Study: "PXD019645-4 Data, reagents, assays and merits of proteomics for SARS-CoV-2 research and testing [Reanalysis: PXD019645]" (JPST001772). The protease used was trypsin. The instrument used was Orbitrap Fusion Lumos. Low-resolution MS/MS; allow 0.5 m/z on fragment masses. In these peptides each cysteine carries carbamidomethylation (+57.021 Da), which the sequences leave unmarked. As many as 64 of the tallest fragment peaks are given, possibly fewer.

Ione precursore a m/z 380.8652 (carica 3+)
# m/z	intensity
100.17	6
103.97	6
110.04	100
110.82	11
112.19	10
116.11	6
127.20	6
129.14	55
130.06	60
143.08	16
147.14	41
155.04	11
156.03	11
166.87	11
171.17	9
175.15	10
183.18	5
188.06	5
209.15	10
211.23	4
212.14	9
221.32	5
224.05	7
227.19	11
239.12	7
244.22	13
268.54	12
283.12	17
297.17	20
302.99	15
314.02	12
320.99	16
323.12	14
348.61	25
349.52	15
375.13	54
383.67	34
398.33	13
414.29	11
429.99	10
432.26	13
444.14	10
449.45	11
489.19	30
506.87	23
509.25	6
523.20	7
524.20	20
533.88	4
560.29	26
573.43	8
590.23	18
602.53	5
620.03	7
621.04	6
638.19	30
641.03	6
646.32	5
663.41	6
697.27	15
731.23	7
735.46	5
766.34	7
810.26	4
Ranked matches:
* KDSIHAGGPMK 0.99
Precursor mass error: -1.7 ppm | Bonds covered: 9 of 10 | Measured neutral mass: 1139.574 Da
Annotation: 147.14 (y1) | 188.06 (y3++) | 432.26 (y4) | 489.19 (y5) | 560.29 (y6) | 697.27 (y7) | 810.26 (y8) | 449.45 (y9++) | 506.87 (y10++) | 244.22 (b2) | 444.14 (b4) | 766.34 (b8) | 383.67 (b8++) | 129.14 (y1-H2O) | 130.06 (y1-NH3) | 414.29 (y4-H2O) | 227.19 (b2-NH3) | 103.97 (immonium M) | 110.04 (immonium H)